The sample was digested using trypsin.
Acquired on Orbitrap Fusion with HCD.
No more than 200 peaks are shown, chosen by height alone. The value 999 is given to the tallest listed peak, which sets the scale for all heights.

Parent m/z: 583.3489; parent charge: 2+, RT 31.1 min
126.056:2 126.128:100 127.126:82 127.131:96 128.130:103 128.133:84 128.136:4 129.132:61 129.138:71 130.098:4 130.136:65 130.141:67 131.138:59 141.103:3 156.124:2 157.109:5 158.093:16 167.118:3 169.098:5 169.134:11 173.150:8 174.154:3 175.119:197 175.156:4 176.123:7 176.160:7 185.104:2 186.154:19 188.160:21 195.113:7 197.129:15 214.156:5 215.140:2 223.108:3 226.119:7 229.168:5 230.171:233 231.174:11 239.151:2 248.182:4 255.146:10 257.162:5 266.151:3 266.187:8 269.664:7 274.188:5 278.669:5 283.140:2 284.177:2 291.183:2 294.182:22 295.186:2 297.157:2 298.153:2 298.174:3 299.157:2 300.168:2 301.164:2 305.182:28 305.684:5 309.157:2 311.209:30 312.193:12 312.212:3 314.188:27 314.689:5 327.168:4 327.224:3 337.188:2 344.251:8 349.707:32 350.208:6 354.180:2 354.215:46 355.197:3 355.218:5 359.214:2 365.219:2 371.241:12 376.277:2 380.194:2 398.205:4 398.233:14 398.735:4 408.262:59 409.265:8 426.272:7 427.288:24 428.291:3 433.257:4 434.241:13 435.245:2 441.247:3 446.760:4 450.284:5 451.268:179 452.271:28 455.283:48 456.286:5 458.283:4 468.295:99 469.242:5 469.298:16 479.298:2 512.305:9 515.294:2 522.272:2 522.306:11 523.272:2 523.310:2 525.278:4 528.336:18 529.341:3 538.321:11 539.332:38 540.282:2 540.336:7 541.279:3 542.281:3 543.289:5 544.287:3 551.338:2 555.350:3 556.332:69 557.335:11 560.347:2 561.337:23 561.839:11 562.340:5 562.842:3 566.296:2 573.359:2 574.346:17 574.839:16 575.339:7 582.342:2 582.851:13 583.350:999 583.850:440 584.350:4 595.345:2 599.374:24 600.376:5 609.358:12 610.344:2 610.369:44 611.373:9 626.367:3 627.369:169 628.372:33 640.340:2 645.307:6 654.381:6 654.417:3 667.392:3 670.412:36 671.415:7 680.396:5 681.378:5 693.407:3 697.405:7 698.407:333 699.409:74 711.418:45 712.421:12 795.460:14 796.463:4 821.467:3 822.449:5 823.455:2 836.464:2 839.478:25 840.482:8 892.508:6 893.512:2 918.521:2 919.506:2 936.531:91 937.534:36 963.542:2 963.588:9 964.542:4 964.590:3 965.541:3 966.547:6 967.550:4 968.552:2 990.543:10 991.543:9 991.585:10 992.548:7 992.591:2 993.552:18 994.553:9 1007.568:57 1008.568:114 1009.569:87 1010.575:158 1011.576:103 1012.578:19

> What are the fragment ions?
175.119 is y1, 274.188 is y2, 371.241 is y3, 468.295 is y4, 539.332 is y5, 610.369 is y6, 711.418 is y7, 839.478 is y8, 327.224 is b1, 455.283 is b2, 556.332 is b3, 627.369 is b4, 698.407 is b5, 795.460 is b6, 892.508 is b7, 991.585 is b8, 157.109 is y1-H2O, 158.093 is y1-NH3, 257.162 is y2-NH3, 354.215 is y3-NH3, 450.284 is y4-H2O, 451.268 is y4-NH3, 522.306 is y5-NH3, 693.407 is y7-H2O, 821.467 is y8-H2O, 822.449 is y8-NH3, 538.321 is b3-H2O, 609.358 is b4-H2O, 610.344 is b4-NH3, 680.396 is b5-H2O, 681.378 is b5-NH3, 427.288 is a2, 528.336 is a3, 599.374 is a4, 670.412 is a5, 963.588 is a8, 574.346 is p-H2O²⁺, 574.839 is p-NH3²⁺, 583.350 is p²⁺, 141.103 is int. AP-CO, 167.118 is int. PP-CO, 169.098 is int. AP, 169.134 is int. PV-CO, 195.113 is int. PP, 197.129 is int. PV, 266.151 is int. APP, 294.182 is int. PPV, 337.188 is int. AAPP, 365.219 is int. APPV, 230.171 is whole tag, 126.128 is reporter ion, 127.126 is reporter ion, 127.131 is reporter ion, 128.130 is reporter ion, 128.133 is reporter ion, 128.136 is reporter ion, 129.132 is reporter ion, 129.138 is reporter ion, 130.136 is reporter ion, 130.141 is reporter ion, 131.138 is reporter ion, 176.123 is y1 13C, 231.174 is whole tag 13C, 295.186 is int. PPV 13C, 355.218 is y3-NH3 13C, 428.291 is a2 13C, 452.271 is y4-NH3 13C, 456.286 is b2 13C, 469.298 is y4 13C, 523.310 is y5-NH3 13C, 529.341 is a3 13C, 540.336 is y5 13C, 557.335 is b3 13C, 575.339 is p-NH3²⁺ 13C, 583.850 is p²⁺ 13C, 584.350 is p²⁺ 13C2, 600.376 is a4 13C, 611.373 is y6 13C, 628.372 is b4 13C, 671.415 is a5 13C, 699.409 is b5 13C, 712.421 is y7 13C, 796.463 is b6 13C, 823.455 is y8-NH3 13C, 840.482 is y8 13C, 893.512 is b7 13C, 964.590 is a8 13C, 992.591 is b8 13C

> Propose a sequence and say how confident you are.
[+229.1629]-PQTAAPPVR
Certainty: confident, 99%
Other candidates: none found

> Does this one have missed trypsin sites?
Zero missed sites.